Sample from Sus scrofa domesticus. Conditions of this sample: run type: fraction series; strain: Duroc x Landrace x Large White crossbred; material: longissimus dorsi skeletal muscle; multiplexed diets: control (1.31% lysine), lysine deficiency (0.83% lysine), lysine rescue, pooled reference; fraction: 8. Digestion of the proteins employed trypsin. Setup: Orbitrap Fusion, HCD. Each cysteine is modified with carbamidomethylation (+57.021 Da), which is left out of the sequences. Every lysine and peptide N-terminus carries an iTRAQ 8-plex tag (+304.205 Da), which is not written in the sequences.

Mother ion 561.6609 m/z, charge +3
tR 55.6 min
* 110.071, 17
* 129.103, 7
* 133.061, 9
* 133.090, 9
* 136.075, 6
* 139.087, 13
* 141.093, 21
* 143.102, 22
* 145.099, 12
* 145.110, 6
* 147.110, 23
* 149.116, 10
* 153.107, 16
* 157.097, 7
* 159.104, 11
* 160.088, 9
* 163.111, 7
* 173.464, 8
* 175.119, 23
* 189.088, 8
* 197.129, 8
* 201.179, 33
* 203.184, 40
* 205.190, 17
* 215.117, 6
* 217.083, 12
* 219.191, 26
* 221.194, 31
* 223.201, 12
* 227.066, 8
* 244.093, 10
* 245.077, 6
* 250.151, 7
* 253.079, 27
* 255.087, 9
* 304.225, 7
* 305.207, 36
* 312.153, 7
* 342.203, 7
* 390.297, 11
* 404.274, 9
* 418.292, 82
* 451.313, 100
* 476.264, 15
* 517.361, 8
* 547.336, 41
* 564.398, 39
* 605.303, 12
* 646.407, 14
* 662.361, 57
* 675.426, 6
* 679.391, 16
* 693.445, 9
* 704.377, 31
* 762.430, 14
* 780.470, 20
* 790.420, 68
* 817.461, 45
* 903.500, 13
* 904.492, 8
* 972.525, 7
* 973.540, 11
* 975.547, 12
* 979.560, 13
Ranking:
1. LEDQLSELK, 99%
Chemical formula: C60[13C]14H127N17[15N]2O24; Mass error: -6.1 ppm; Intensity explained: 37%; Bond coverage: 8 of 8; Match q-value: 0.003; Observed mass: 1681.961 Da; Termini: one end was not made by the enzyme; Stretches of unproven order: none
Ion assignments:
y1	451.313
y2	564.398
y3	693.445
y4	780.470
b1	418.292
b2	547.336
b3	662.361
b4	790.420
b5	903.500
y3-H2O	675.426
b6-H2O	972.525
a1	390.297